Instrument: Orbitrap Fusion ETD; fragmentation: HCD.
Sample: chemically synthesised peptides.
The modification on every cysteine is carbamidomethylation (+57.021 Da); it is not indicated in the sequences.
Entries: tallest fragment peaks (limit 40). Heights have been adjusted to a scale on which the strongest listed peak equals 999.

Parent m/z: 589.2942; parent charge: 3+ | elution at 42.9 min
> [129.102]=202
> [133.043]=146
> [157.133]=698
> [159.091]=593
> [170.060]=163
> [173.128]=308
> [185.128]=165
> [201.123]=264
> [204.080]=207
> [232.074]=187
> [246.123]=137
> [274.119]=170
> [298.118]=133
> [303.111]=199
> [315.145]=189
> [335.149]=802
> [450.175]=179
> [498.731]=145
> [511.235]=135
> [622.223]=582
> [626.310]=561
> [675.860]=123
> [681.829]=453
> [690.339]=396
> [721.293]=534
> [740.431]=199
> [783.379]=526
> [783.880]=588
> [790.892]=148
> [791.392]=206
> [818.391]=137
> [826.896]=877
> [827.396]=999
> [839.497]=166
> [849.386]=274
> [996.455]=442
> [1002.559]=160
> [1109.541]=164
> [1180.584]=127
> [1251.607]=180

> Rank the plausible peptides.
ISWQAAIFKVGDDCR
Certainty: firm, 99%

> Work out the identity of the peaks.
335.149 [y2], 450.175 [y3], 622.223 [y5], 721.293 [y6], 849.386 [y7], 996.455 [y8], 498.731 [y8++], 1109.541 [y9], 1180.584 [y10], 1251.607 [y11], 626.310 [y11++], 690.339 [y12++], 783.379 [y13++], 826.896 [y14++], 201.123 [b2], 681.829 [y12-NH3++], 173.128 [a2], 157.133 [internal-AI-CO], 185.128 [internal-AI], 246.123 [internal-SW-CO], 274.119 [internal-SW], 315.145 [internal-WQ], 133.043 [C(cam) immonium], 159.091 [W immonium], 783.880 [y13++ isotope], 827.396 [y14++ isotope]